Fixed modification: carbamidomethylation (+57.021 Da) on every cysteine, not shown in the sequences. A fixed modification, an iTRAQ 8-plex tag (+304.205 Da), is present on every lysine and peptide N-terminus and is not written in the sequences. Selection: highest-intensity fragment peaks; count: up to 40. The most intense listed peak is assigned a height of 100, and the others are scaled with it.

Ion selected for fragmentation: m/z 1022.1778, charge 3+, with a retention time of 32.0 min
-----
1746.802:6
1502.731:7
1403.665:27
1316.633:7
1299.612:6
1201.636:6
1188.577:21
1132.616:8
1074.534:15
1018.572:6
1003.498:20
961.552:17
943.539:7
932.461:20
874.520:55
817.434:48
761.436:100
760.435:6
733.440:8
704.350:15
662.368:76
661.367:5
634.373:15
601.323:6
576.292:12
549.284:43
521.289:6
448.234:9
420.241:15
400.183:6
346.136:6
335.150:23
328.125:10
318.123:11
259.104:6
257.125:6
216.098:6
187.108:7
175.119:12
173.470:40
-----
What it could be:
#1 DEIVLSGNSVEDVSQNAADLQQICR	99%
Modifications: only the fixed ones
Backbone bonds with an ion: 22 of 24
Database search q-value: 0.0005
Measured neutral mass: 3063.512 Da
Order taken from the database: S9-V10, E11-D12
Fragment annotation: 761.436 b(4) | 662.368 b(3) | 874.520 b(5) | 817.434 y(6) | 549.284 b(2) | 1403.665 y(12) | 335.150 y(2) | 1188.577 y(10) | 1003.498 y(8) | 932.461 y(7) | 961.552 b(6) | 420.241 b(1) | 1074.534 y(9) | 704.350 y(5) | 634.373 a(3) | 576.292 y(4) | 175.119 y(1) | 318.123 y(2)-NH3 | 448.234 y(3) | 1132.616 b(8) | 733.440 a(4) | 1502.731 y(13) | 1316.633 y(11) | 943.539 b(6)-H2O | 187.108 internal SV | 1299.612 y(11)-NH3 | 216.098 internal SQ | 259.104 internal SGN | 1201.636 b(9)-H2O | 257.125 internal QQ | 346.136 internal SGNS | 1746.802 y(15) | 521.289 a(2) | 1018.572 b(7)

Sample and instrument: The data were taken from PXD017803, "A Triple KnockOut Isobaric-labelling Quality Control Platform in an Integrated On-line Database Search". The sample originates from Saccharomyces cerevisiae. Yeast digests labelled with TMTpro following the SL-TMT protocol; analysed on Orbitrap Fusion/Fusion Lumos by real-time search SPS-MS3 or high-resolution MS2. The proteins underwent trypsin digestion. Peptide fragmentation: HCD.